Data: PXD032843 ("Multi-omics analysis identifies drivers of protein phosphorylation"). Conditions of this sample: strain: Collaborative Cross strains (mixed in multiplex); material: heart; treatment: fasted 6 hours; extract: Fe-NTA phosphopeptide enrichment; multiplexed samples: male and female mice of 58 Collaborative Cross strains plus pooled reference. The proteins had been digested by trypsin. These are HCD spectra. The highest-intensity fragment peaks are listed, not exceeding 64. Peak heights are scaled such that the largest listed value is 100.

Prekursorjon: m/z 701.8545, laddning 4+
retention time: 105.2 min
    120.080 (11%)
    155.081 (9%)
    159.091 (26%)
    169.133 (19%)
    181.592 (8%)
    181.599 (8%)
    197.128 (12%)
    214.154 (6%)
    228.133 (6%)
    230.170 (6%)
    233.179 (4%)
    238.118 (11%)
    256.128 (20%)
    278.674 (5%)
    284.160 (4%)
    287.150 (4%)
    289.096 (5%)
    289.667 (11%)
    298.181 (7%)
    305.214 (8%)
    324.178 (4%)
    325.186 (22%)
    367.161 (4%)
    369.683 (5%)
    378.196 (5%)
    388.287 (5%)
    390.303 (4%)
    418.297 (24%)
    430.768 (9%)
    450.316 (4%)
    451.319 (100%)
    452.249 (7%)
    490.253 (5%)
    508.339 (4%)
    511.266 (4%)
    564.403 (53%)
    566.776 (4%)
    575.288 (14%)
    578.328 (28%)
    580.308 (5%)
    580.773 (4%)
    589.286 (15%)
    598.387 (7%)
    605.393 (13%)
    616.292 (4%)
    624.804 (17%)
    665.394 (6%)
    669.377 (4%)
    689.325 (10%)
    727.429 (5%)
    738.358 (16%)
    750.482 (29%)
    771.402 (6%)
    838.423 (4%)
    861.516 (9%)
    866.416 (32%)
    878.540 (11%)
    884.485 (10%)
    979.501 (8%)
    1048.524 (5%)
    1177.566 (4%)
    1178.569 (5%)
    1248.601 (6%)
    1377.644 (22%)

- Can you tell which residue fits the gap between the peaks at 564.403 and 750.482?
  The separation is 186.079, consistent with tryptophan (W) at residue mass 186.079.

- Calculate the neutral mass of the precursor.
  The expression (m/z − 1.00728) × 4 evaluates to 2803.389 Da.

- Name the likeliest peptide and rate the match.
  [TMTpro]-LC[Carbamidomethyl]C[Carbamidomethyl]QLS[Phospho]EAEPGTPVQWLK[TMTpro] (confidence 99%)

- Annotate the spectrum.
  155.081 int(PG) | 159.091 W immonium | 169.133 int(PV-CO) | 197.128 int(PV) | 228.133 int(VQ) | 238.118 int(PGT-H2O) | 256.128 int(PGT) | 289.096 int(C[Carbamidomethyl]Q) | 305.214 intact tag | 325.186 int(PVQ) | 390.303 a_1 | 418.297 b_1 | 451.319 y_1 | 452.249 int(PGTPV) | 511.266 int(PVQW) | 564.403 y_2 | 578.328 b_2 | 580.308 int(PGTPVQ) | 665.394 y_9^2 | 738.358 b_3 | 750.482 y_3 | 838.423 a_4 | 861.516 y_4-NH3 | 866.416 b_4 | 878.540 y_4 | 979.501 b_5 | 1048.524 b_6-H3PO4 | 1177.566 b_7-H3PO4 | 1178.569 b_7-H3PO4 13C | 1248.601 b_8-H3PO4 | 1377.644 b_9-H3PO4

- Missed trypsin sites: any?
  There are none.